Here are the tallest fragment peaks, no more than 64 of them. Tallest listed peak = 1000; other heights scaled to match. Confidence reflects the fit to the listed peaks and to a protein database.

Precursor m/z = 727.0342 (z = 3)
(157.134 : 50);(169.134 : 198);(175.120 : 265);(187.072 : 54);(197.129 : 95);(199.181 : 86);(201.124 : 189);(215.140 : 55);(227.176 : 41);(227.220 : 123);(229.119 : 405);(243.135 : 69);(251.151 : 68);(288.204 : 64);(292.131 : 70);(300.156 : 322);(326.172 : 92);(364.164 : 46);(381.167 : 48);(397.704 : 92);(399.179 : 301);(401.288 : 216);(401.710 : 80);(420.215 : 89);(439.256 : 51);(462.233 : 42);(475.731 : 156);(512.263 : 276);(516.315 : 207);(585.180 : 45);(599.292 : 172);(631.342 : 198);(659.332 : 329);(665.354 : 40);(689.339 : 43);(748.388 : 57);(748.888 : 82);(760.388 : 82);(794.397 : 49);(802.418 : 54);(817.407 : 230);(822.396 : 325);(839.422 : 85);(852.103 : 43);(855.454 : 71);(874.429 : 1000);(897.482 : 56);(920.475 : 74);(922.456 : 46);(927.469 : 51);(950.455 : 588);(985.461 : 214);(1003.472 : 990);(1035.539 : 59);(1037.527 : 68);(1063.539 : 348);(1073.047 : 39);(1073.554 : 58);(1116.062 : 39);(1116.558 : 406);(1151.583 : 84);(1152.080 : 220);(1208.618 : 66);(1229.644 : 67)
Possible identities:
- NFHIFYQLIEGGEDDLLR	0.99
Modifications: none
Elemental formula: C100H147N25O30
Share of listed intensity explained: 76%
Bond coverage: 15 of 17
Protein match: Unconventional myosin-Ic (myo1cb, A0A286Y9H2)
Organism: Danio rerio
Order not fixed by the main ion series: N1-H3
Peak annotations: 175.120: y1; 187.072: int. EG; 199.181: int. LI-CO; 201.124: int. DL-CO; 215.140: int. IE-CO; 227.176: int. LI; 229.119: int. DL; 243.135: int. IE; 251.151: int. HI; 288.204: y2; 292.131: int. YQ; 300.156: int. IEG; 381.167: b3-H2O; 399.179: b3; 401.288: y3; 475.731: b7^2; 512.263: b4; 516.315: y4; 631.342: y5; 659.332: b5; 760.388: y6; 794.397: a6; 817.407: y7; 822.396: b6; 874.429: y8; 922.456: a7; 950.455: b7; 985.461: y9-H2O; 1003.472: y9; 1035.539: a8; 1063.539: b8; 1116.558: y10; 1229.644: y11

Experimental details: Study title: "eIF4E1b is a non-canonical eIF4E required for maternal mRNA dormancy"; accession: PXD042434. The sample under study is from Danio rerio. Digestion of the proteins employed trypsin. The fragmentation method was HCD.